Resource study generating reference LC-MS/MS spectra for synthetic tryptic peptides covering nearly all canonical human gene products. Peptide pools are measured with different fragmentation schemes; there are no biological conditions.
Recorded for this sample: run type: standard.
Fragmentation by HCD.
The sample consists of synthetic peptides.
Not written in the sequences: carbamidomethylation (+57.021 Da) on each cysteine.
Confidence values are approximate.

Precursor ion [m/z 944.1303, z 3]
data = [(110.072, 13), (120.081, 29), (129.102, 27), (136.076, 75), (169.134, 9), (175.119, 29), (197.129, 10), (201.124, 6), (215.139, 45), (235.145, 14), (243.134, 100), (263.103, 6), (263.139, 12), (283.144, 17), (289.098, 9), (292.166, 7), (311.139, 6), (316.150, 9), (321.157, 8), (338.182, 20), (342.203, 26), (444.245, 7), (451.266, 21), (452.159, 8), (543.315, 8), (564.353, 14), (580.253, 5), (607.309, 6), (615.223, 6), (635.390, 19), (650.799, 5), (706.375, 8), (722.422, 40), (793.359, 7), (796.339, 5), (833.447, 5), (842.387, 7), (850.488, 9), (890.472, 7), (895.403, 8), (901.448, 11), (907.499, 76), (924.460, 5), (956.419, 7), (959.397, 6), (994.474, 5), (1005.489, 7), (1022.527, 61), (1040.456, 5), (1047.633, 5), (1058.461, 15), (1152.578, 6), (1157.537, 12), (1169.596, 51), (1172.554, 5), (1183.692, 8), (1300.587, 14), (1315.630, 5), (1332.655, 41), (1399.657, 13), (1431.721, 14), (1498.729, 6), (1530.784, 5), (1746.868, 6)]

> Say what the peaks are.
ion	m/z
b(2)	243.13
y(8)	907.50
immonium Y	136.08
y(9)	1022.53
y(10)	1169.60
a(2)	215.14
y(11)	1332.66
y(6)	722.42
y(1)	175.12
immonium F	120.08
b(3)	342.20
y(3)	451.27
y(2)	338.18
y(5)	635.39
internal-YF-CO	283.14
y(4)	564.35
internal-VY-CO	235.15
y(12)	1431.72
b(11)	1300.59
b(12)	1399.66
internal-VY	263.14
internal-GCA	289.10
y(7)	850.49
internal-SEV	316.15
internal-YGCA	452.16
y(2)-NH3	321.16
b(8)	956.42
internal-KSEV	444.25
y(9)-NH3	1005.49
y(8)-NH3	890.47
b(7)	793.36
internal-YK	292.17
y(10)-NH3	1152.58
internal-YF	311.14
b(13)	1498.73
y(15)	1746.87
internal-FD	263.10
y(13)	1530.78
y(11)-NH3	1315.63
b(11)^2	650.80
y(7)-NH3	833.45

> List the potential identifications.
IEVYGCAYKSEVVYFDGQSALLYR (prob. 0.99)

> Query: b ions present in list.
b2, b3, b7, b8, b11, b12 and b13.

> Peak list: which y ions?
y1, y2, y3, y4, y5, y6, y7, y8, y9, y10, y11, y12, y13 and y15.

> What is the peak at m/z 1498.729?
You are looking at b(13) at m/z 1498.729, which corresponds to the first 13 residues (IEVYGCAYKSEVV), charge 1+.